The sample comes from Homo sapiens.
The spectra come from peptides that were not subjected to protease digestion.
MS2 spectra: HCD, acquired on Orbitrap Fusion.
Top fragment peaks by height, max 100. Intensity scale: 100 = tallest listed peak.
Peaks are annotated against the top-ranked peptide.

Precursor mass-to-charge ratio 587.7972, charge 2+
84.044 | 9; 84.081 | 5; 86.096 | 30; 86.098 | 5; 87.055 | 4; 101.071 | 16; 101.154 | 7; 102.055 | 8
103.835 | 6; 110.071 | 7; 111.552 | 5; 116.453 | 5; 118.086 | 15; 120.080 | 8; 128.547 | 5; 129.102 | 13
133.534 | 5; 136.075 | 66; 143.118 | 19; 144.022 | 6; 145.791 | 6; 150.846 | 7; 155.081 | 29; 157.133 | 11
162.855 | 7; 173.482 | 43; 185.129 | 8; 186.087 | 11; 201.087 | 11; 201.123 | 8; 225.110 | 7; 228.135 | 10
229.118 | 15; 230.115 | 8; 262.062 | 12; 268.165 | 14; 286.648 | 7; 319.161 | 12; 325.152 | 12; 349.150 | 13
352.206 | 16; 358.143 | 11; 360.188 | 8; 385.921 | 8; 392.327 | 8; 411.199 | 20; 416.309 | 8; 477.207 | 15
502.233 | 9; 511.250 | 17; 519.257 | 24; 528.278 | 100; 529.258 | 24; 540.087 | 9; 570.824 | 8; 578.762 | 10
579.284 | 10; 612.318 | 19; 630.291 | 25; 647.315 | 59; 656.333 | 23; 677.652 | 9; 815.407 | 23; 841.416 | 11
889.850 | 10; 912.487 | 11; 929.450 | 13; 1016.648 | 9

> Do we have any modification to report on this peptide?
No reportable modification.

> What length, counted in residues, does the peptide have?
11 amino acid residues.

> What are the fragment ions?
* 118.086 = y1 +V
* 360.188 = y3 +NQ
* 528.278 = y5 +PA
* 656.333 = y6 +Q
* 841.416 = y8 +GQ
* 519.257 = b5
* 647.315 = b6 +Q
* 815.407 = b8 +PA
* 929.450 = b9 +N
* 228.135 = y2-H2O
* 229.118 = y2-NH3
* 511.250 = y5-NH3
* 502.233 = b5-NH3
* 630.291 = b6-NH3
* 143.118 = a2
* 579.284 = parent-NH3^2
* 186.087 = int(GQ)
* 349.150 = int(YGQ)
* 411.199 = int(GQQP)
* 477.207 = int(YGQQ)
* 84.044 = Imm-Q-NH3
* 86.096 = Imm-L/I
* 87.055 = Imm-N
* 101.071 = Imm-Q
* 136.075 = Imm-Y

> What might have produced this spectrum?
- GLYGQQPANQV, secure